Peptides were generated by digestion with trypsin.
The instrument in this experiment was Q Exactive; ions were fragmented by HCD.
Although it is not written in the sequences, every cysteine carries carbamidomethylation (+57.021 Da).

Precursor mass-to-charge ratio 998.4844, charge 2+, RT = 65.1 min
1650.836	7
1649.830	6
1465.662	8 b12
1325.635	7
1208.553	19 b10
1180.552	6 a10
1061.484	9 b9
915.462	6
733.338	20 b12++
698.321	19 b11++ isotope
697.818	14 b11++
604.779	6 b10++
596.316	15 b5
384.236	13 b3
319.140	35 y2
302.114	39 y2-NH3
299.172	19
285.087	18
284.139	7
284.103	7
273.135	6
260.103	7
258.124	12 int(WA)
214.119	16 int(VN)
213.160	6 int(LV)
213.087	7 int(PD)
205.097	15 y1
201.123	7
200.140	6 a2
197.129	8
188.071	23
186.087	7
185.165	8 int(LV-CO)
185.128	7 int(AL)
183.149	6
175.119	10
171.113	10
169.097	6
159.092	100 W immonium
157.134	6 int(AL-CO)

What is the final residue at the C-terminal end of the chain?
It is tryptophan (W).

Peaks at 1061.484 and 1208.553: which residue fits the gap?
Observed difference: 147.069. Matching residue: phenylalanine (F). Residue mass: 147.068.

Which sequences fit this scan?
NLRPDYMNGFWALVNW 0.99

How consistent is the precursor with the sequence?
Calculated m/z: 998.4803; error: +4.1 ppm.

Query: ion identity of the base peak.
m/z 159.092 is due to W immonium, that is, the immonium ion of tryptophan.